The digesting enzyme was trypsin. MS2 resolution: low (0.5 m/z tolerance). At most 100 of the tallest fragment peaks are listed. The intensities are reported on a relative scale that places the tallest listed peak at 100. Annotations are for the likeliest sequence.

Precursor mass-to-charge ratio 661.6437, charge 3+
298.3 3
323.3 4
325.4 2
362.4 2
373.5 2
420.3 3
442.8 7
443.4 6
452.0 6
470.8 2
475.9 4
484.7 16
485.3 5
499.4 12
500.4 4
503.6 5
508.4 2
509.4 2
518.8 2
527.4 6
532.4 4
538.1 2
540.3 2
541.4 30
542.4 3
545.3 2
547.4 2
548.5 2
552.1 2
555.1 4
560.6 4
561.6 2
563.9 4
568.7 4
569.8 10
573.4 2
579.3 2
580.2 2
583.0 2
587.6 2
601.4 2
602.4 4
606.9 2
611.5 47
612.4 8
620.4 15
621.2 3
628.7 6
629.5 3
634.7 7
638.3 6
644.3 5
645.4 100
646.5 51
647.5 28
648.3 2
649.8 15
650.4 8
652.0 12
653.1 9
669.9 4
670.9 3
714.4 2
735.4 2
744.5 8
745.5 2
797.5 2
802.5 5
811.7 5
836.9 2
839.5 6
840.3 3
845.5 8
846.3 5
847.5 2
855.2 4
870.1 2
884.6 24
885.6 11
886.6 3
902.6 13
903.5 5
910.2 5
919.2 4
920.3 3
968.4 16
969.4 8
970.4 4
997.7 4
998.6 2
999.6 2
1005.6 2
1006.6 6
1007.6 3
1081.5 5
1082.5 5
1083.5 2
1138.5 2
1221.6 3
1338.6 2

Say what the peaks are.
mz,ion
362.4,y3
548.5,y4
645.4,y5
323.3,y5++
744.5,y6
845.5,y7
902.6,y8
508.4,y9++
839.5,b7
968.4,b8
484.7,b8++
1081.5,b9
541.4,b9++
1138.5,b10
569.8,b10++
620.4,b11++
1338.6,b12
669.9,b12++
884.6,y8-H2O
499.4,y9-H2O++
1221.6,b11-H2O
611.5,b11-H2O++
646.5,y5 13C
745.5,y6 13C
840.3,b7 13C
846.3,y7 13C
885.6,y8-H2O 13C
903.5,y8 13C
969.4,b8 13C

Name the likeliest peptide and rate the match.
M[+15.9949]FKDEGDELGTVPWSQK
Reliability: high, 99%
Next best: -

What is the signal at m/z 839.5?
The peak at m/z 839.5 belongs to b7, i.e. the first 7 residues (MFKDEGD), charge 1+.

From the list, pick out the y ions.
y3, y4, y5, y6, y7, y8 and y9.

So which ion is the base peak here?
What appears at m/z 645.4 is y5, namely the last 5 residues (PWSQK), charge 1+.